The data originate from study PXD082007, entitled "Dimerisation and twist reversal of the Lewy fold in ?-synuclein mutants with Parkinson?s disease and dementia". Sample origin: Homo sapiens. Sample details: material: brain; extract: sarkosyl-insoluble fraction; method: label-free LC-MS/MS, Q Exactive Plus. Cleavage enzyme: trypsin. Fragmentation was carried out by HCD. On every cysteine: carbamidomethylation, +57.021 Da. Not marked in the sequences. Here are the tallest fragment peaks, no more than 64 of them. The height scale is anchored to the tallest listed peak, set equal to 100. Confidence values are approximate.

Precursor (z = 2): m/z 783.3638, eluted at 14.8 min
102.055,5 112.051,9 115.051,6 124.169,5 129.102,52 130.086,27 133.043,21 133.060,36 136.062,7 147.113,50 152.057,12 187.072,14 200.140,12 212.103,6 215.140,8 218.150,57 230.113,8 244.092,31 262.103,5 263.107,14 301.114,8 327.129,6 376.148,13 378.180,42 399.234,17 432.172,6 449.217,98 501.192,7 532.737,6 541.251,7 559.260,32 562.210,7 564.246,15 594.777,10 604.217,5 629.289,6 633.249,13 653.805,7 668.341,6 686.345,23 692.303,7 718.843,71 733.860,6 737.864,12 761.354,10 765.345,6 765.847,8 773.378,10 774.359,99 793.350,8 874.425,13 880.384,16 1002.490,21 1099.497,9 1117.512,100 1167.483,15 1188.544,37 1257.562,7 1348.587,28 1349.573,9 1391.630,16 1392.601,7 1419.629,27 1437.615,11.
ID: ELRGTESTQDACAK - near certain
Modified residues: only the fixed ones; Elemental formula: C61H104N20O26S; Cleavages seen: 10 of 13; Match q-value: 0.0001; Protein: Ankyrin repeat and sterile alpha motif domain-containing protein 1B (ANKS1B, Q7Z6G8); Protein's organism: Homo sapiens; Precursor neutral mass: 1564.713 Da; Residues the ladder does not order: L2-R3, G4-E6
Identified fragments:
1117.512 b10
774.359 precursor-H2O++
449.217 y4
718.843 y13++
218.150 y2
129.102 y1-H2O
147.113 y1
378.180 y3
1188.544 b11
559.260 b10++
244.092 internal QD
1348.587 b12
130.086 y1-NH3
1419.629 b13
686.345 b6
133.043 imm. C(cam)
1002.490 b9
399.234 b3
880.384 y8
1167.483 y11
564.246 y5
187.072 internal DA
874.425 b8
200.140 y2-H2O
773.378 b7
594.777 b11++
1099.497 b10-H2O
793.350 y7
215.140 a2
230.113 internal TQ
692.303 y6
668.341 b6-H2O
432.172 internal STQD
212.103 internal TQ-H2O
102.055 a1